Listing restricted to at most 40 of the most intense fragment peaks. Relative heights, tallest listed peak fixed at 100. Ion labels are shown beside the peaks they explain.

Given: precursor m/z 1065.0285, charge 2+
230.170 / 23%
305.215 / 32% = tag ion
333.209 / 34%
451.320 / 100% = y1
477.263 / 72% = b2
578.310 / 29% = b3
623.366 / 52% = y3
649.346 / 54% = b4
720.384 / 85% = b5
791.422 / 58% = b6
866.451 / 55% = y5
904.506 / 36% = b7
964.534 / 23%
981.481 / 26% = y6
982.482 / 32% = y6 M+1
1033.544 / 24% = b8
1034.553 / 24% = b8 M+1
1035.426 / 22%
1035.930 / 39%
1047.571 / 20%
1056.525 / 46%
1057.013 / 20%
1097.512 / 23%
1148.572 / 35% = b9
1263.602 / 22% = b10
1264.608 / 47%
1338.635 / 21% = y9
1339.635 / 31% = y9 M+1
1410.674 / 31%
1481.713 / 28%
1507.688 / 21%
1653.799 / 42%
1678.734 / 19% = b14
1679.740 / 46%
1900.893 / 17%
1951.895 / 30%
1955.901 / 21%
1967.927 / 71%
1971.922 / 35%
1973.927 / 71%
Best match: [TMTpro]-GDTAAALEDDNEGDK[TMTpro], probability 0.99
Elemental formula: C75[13C]14H143N19[15N]4O36 | Explained intensity: 53% | Residues the ladder does not order: G1-D2, N11-E12, G13-D14

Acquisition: Organism: Mus musculus. Sample conditions: extract: streptavidin-enriched biotinylated proteins; fraction: fraction 1. The proteins were cleaved with trypsin. The peptide ions were fragmented by HCD.